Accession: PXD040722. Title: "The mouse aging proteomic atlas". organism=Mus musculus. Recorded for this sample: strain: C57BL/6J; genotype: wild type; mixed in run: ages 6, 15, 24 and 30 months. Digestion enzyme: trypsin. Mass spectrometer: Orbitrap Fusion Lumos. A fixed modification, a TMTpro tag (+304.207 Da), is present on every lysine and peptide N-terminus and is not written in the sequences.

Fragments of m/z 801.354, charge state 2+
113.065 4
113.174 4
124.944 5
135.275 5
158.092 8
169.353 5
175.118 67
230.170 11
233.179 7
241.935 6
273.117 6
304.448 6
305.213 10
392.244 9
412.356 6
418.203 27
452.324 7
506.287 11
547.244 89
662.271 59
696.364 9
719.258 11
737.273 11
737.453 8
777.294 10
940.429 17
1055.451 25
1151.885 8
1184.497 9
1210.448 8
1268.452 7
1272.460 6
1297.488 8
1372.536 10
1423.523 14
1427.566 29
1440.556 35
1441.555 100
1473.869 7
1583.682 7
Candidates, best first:
1) SNW(+3.99)EDDEQDR, 90%
Modified residues: oxidation to kynurenine on W3
Elemental formula: C58[13C]7H97N17[15N]2O28
Bond coverage: 8 of 9
Species: Mus musculus
Measured neutral mass: 1600.693 Da
Fragment matches: 175.12 -> y1, 418.20 -> y3, 547.24 -> y4, 662.27 -> y5, 777.29 -> y6, 1210.45 -> y9, 392.24 -> b1, 506.29 -> b2, 696.36 -> b3, 940.43 -> b5, 1055.45 -> b6, 1184.50 -> b7, 158.09 -> y1-NH3, 273.12 -> y2-NH3, 305.21 -> intact tag